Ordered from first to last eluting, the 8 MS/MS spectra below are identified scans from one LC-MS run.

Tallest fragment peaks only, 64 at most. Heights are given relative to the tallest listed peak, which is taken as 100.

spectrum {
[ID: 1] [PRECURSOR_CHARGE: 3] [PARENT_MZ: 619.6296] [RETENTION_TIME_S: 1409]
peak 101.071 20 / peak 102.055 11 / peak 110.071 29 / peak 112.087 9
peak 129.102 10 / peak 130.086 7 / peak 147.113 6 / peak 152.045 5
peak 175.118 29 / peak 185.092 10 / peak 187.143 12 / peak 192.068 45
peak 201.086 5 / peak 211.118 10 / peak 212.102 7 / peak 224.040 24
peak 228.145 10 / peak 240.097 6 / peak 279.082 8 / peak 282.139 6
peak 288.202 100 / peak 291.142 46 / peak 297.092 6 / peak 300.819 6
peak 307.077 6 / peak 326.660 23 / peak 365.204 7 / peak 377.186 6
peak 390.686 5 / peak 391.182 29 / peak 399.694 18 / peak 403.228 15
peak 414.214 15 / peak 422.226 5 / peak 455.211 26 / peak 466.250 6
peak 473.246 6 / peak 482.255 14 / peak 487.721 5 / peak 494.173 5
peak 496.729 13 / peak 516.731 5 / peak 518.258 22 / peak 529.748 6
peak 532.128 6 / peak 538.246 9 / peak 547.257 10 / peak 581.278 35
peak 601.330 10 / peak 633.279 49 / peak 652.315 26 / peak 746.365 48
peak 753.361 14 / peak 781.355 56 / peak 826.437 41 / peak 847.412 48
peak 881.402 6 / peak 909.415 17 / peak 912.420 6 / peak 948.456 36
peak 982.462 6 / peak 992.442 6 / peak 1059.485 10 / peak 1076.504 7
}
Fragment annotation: 175.118 -> y1 +R, 288.202 -> y2 +L, 403.228 -> y3 +D, 518.258 -> y4 +D, 633.279 -> y5 +D, 746.365 -> y6 +L, 847.412 -> y7 +T, 948.456 -> y8 +T, 228.145 -> b2 +AR, 365.204 -> b3 +H, 466.250 -> b4 +T, 581.278 -> b5 +D, 291.142 -> b5²⁺, 652.315 -> b6 +A, 326.660 -> b6²⁺, 781.355 -> b7 +E, 391.182 -> b7²⁺, 909.415 -> b8 +Q, 455.211 -> b8²⁺, 1059.485 -> y9-NH3, 211.118 -> b2-NH3, 282.139 -> b5-H2O²⁺, 992.442 -> b9-H2O, 496.729 -> b9-H2O²⁺, 547.257 -> b10-H2O²⁺, 753.361 -> a7, 201.086 -> internal AE, 101.071 -> imm. Q, 102.055 -> imm. E, 110.071 -> imm. H, 112.087 -> imm. R-NH3
Candidate: ARHTDAEQTTLDDDLR, probability 99%
Molecular formula: C74H121N25O31; Monoisotopic mass: 1855.8660 Da; Bonds covered: 14 of 15

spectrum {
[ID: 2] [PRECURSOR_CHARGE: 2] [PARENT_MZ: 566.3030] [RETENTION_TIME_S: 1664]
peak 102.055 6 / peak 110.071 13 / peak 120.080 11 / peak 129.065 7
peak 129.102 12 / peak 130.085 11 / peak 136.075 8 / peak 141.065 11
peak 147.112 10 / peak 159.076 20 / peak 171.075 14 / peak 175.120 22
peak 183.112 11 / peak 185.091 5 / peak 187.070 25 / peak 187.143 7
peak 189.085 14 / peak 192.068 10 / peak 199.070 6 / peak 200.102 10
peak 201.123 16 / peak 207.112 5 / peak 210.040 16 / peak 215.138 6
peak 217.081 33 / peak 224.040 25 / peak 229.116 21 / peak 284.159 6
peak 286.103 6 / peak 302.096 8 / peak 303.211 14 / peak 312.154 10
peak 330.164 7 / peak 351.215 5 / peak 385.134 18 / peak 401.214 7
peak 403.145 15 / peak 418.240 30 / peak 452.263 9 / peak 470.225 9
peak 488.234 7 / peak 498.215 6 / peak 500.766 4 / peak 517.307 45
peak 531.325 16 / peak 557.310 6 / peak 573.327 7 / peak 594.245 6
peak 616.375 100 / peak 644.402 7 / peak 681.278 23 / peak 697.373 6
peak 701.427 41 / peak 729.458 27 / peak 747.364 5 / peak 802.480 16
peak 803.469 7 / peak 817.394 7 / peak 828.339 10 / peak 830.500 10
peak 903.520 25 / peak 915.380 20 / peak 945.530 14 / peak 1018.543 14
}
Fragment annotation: 175.120 -> y1 +R, 418.240 -> y4 +TAA, 517.307 -> y5 +V, 616.375 -> y6 +V, 729.458 -> y7 +I, 830.500 -> y8 +T, 945.530 -> y9 +D, 187.070 -> b2 +GE, 302.096 -> b3 +D, 403.145 -> b4 +T, 401.214 -> y4-NH3, 385.134 -> b4-H2O, 498.215 -> b5-H2O, 159.076 -> a2, 102.055 -> imm. E
Candidate: GEDTIVVTAAR, probability 99%
Molecular formula: C47H82N14O18; Monoisotopic mass: 1130.5932 Da; Bonds covered: 7 of 10
Apparently also in the isolation window: LDTTGLIDRK/2 at m/z 566.32, with 147.112 -> y1, 229.116 -> b2, 303.211 -> y2, 330.164 -> b3, 488.234 -> b5, 531.325 -> y4, 644.402 -> y5, 701.427 -> y6, 903.520 -> y8, 1018.543 -> y9

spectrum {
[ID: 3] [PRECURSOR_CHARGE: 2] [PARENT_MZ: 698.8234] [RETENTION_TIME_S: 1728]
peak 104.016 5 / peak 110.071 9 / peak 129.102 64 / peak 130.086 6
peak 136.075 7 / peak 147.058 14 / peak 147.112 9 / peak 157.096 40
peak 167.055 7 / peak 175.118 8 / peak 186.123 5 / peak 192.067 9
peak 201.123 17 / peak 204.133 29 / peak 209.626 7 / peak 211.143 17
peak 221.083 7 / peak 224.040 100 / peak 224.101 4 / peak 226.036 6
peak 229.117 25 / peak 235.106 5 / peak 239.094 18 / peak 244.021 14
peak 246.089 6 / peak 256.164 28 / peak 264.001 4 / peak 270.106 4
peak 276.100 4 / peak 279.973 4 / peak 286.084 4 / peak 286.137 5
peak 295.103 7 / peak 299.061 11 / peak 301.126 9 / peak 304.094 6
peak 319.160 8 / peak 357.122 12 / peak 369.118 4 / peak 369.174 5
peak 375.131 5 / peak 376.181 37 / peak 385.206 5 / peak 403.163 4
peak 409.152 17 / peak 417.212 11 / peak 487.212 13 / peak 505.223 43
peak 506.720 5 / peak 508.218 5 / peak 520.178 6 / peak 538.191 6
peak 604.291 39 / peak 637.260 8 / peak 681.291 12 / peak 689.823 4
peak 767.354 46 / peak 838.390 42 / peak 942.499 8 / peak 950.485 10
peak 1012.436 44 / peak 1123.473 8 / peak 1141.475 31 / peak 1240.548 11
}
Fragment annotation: 147.112 -> y1 +K, 204.133 -> y2 +G, 319.160 -> y3 +D, 376.181 -> y4 +G, 505.223 -> y5 +E, 604.291 -> y6 +V, 767.354 -> y7 +Y, 838.390 -> y8 +A, 1012.436 -> y9 +C[+71.0371], 506.720 -> y9²⁺, 1141.475 -> y10 +E, 1240.548 -> y11 +V, 157.096 -> b2 +GV, 256.164 -> b3 +V, 385.206 -> b4 +E, 130.086 -> y1-NH3, 186.123 -> y2-H2O, 487.212 -> y5-H2O, 1123.473 -> y10-H2O, 129.102 -> a2, 201.123 -> internal VE-CO, 229.117 -> internal VE, 235.106 -> internal AY, 246.089 -> internal C[+71.0371]A, 276.100 -> internal EC[+71.0371]-CO, 286.084 -> internal EC[+71.0371]-H2O, 286.137 -> internal VEG, 304.094 -> internal EC[+71.0371], 357.122 -> internal EC[+71.0371]A-H2O, 375.131 -> internal EC[+71.0371]A, 403.163 -> internal VEC[+71.0371], 409.152 -> internal C[+71.0371]AY, 508.218 -> internal C[+71.0371]AYV, 538.191 -> internal EC[+71.0371]AY, 136.075 -> imm. Y
Candidate: GVVEC[+71.0371]AYVEGDGK, probability 90%

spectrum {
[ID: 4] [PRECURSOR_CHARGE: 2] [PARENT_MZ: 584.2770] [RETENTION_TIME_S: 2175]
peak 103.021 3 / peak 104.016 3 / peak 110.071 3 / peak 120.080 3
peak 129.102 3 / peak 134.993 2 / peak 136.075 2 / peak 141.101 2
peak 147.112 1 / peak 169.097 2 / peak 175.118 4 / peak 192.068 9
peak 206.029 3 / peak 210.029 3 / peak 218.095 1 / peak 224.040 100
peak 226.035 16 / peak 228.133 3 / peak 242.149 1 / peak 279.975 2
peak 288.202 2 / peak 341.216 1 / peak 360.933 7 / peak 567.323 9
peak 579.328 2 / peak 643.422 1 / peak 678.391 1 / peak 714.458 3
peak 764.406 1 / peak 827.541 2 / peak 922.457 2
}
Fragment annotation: 175.118 -> y1 +R, 579.328 -> y5, 678.391 -> y6 +V, 922.457 -> y8 +DE, 218.095 -> a2, 120.080 -> imm. F
Candidate: AC[+71.0371]DEVGFLSR, probability 90%

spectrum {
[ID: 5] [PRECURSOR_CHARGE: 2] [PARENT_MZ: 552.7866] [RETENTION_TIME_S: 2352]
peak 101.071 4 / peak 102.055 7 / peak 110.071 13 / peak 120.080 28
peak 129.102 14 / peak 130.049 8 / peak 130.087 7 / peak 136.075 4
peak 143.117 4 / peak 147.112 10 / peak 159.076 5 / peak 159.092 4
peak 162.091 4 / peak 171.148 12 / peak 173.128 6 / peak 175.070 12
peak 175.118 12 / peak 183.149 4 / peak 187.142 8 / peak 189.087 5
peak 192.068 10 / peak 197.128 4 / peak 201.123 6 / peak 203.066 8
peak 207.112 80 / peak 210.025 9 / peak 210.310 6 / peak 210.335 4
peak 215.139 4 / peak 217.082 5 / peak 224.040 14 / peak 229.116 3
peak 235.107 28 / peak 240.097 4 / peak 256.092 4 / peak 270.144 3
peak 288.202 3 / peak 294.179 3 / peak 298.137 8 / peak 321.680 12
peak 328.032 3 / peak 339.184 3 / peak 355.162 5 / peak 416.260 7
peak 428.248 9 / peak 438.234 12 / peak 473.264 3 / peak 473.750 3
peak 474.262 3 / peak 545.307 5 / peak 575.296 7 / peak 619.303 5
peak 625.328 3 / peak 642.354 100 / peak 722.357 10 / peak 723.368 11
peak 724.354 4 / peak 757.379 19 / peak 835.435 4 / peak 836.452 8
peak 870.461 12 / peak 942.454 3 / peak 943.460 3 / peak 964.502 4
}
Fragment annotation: 175.118 -> y1 +R, 288.202 -> y2 +L, 416.260 -> y3 +Q, 545.307 -> y4 +E, 642.354 -> y5 +P, 321.680 -> y5²⁺, 757.379 -> y6 +D, 870.461 -> y7 +I, 235.107 -> b2 +SF, 625.328 -> y5-NH3, 207.112 -> a2, 201.123 -> internal ID-CO, 229.116 -> internal ID, 355.162 -> internal PEQ, 101.071 -> imm. Q, 102.055 -> imm. E, 120.080 -> imm. F
Candidate: SFIDPEQLR, probability 99%
Molecular formula: C49H77N13O16; Monoisotopic mass: 1103.5611 Da; Bonds covered: 7 of 8

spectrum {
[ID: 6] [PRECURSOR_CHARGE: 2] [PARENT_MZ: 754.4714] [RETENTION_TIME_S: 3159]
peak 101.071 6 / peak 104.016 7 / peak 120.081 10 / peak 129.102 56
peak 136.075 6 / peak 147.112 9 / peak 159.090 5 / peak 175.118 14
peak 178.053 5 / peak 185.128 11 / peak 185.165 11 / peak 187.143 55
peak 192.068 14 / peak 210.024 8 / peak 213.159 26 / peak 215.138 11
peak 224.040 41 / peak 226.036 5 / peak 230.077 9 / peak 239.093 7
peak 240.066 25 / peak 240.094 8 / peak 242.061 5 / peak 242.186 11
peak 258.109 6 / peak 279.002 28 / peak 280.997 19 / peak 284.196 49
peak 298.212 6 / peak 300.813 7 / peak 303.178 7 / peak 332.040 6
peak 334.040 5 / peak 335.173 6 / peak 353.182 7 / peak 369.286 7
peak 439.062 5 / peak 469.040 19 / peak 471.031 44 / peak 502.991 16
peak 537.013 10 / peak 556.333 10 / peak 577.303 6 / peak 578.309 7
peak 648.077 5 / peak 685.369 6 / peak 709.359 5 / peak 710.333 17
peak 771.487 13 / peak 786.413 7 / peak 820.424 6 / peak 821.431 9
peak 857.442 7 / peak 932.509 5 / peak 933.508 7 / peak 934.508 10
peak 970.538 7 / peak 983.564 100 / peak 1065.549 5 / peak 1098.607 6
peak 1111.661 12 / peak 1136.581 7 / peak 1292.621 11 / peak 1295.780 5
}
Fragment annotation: 175.118 -> y1 +R, 771.487 -> y6, 983.564 -> y8 +PD, 1111.661 -> y9 +K, 556.333 -> y9²⁺, 1295.780 -> y11 +AL, 213.159 -> b2 +VL, 284.196 -> b3 +A, 185.165 -> a2, 298.212 -> internal LAL, 159.090 -> imm. W
Candidate: VLALKPDLILAWR, probability 99%
Molecular formula: C73H122N18O16; Monoisotopic mass: 1506.9286 Da; Bonds covered: 6 of 12

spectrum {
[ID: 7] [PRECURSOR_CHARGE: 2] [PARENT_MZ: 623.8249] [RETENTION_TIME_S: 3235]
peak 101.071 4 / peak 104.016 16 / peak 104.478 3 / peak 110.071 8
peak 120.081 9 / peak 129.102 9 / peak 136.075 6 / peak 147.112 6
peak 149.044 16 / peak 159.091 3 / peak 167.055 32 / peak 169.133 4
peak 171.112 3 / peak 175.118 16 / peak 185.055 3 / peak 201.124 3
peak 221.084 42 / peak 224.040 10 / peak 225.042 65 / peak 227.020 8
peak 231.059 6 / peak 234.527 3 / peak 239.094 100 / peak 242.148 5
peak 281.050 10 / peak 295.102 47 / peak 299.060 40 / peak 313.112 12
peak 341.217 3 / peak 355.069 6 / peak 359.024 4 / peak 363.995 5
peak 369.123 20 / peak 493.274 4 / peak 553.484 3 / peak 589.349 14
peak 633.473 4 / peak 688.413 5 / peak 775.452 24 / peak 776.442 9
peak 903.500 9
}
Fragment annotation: 175.118 -> y1 +R, 589.349 -> y5, 688.413 -> y6 +V, 775.452 -> y7 +S, 903.500 -> y8 +Q, 231.059 -> b2 +DD, 101.071 -> imm. Q
Candidate: DDLQSVMALVR, probability 90%
Molecular formula: C52H91N15O18S; Monoisotopic mass: 1245.6387 Da; Bonds covered: 6 of 10

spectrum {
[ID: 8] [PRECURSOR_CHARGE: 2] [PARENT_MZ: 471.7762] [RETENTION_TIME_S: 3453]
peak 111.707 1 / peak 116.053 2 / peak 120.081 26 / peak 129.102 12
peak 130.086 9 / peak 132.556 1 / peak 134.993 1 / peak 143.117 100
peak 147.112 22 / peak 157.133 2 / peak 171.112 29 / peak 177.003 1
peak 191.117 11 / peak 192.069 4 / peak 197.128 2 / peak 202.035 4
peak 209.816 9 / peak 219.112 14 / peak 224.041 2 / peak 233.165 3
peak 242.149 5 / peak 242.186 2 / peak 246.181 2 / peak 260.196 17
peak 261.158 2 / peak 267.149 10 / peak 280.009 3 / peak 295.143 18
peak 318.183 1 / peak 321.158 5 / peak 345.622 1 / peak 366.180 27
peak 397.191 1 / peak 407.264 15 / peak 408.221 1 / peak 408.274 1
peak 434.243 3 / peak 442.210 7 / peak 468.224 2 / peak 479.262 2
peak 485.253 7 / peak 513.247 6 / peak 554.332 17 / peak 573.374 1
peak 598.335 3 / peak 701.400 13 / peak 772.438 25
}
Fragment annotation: 147.112 -> y1 +K, 260.196 -> y2 +L, 407.264 -> y3 +F, 554.332 -> y4 +F, 701.400 -> y5 +F, 772.438 -> y6 +A, 171.112 -> b2 +GL, 242.149 -> b3 +A, 129.102 -> y1-H2O, 130.086 -> y1-NH3, 242.186 -> y2-H2O, 143.117 -> a2, 191.117 -> internal AF-CO, 219.112 -> internal AF, 233.165 -> internal FL-CO, 261.158 -> internal FL, 267.149 -> internal FF-CO, 295.143 -> internal FF, 366.180 -> internal AFF, 442.210 -> internal FFF, 479.262 -> internal LAFF, 513.247 -> internal AFFF, 120.081 -> imm. F
Candidate: GLAFFFLK, probability 99%
Molecular formula: C50H71N9O9; Monoisotopic mass: 941.5375 Da; Bonds covered: 6 of 7

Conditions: Digestion: trypsin. Instrument of acquisition: Q Exactive HF.